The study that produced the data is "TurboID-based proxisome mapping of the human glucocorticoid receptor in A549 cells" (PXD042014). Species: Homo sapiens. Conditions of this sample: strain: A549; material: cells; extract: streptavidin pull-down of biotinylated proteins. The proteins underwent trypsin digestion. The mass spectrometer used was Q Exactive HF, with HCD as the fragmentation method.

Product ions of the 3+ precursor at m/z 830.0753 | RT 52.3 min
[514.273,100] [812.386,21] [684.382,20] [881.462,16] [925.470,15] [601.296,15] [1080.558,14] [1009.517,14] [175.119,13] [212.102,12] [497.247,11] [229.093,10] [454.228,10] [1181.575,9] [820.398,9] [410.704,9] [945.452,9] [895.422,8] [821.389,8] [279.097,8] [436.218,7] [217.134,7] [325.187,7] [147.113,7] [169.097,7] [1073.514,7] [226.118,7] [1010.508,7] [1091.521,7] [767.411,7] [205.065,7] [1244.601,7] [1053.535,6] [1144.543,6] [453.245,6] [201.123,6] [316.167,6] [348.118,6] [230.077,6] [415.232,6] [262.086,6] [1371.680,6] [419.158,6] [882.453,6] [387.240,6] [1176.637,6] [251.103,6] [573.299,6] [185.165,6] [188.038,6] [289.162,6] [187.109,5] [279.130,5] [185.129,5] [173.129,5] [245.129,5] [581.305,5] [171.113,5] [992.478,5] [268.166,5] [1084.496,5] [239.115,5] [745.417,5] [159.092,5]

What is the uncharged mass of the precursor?
2487.204 Da, the result of (m/z minus 1.00728) times 3.

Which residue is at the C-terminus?
Arginine, i.e. R.

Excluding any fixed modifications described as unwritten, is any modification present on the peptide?
Yes - oxidation on M16.

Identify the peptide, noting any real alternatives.
1. FPAVGEPNIQQYAQNM[+15.9949]GLPQNR	firm, 99%

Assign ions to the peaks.
169.097,internal-PA
171.113,internal-AV
175.119,y1
205.065,internal-M[+15.9949]G
212.102,internal-PN
217.134,a2
226.118,internal-PQ
245.129,b2
262.086,internal-NM[+15.9949]
268.166,internal-PAV
289.162,y2
316.167,b3
325.187,internal-PNI
387.240,a4
415.232,b4
453.245,internal-PNIQ
454.228,internal-EPNI
497.247,y4-NH3
514.273,y4
573.299,a6
581.305,internal-PNIQQ
601.296,b6
684.382,y6
767.411,y7-CH4SO
812.386,b8
881.462,y8-CH4SO
925.470,b9
945.452,y8
1009.517,y9-CH4SO
1053.535,b10
1073.514,y9
1080.558,y10-CH4SO
1144.543,y10
1181.575,b11
1244.601,p²⁺
1371.680,y12-CH4SO